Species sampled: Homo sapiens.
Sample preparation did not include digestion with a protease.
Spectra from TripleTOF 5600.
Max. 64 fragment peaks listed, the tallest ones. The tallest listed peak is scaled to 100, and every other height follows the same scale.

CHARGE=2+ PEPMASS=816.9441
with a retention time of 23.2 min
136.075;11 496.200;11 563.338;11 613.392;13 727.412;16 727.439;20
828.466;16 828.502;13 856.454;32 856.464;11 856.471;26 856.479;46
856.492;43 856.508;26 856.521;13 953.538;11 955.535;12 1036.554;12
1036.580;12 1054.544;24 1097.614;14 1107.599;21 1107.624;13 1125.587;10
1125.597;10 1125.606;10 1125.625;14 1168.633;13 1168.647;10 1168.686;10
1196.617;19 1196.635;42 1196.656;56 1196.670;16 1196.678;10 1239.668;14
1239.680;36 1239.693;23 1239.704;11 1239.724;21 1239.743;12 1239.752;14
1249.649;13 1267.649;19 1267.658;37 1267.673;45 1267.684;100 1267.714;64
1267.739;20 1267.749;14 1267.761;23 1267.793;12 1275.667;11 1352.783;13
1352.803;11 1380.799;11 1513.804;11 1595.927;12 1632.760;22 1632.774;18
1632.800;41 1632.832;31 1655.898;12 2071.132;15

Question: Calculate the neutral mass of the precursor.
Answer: The calculation (m/z − 1.00728) × 2 returns 1631.874 Da.

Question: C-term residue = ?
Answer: The residue is tyrosine (Y).

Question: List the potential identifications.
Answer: VMRIINEPTAAAIAY [very high]

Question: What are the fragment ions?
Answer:
  613.392 b(5)
  727.439 b(6)
  856.471 b(7)
  953.538 b(8)
  1125.606 b(10)
  1196.656 b(11)
  1267.684 b(12)
  1380.799 b(13)
  1036.554 b(9)-H2O
  1107.599 b(10)-H2O
  1249.649 b(12)-H2O
  1239.704 a(12)
  1352.783 a(13)
  136.075 imm Y

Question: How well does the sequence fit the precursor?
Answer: Taking 816.9425 as the calculated m/z, the error equals +1.9 ppm.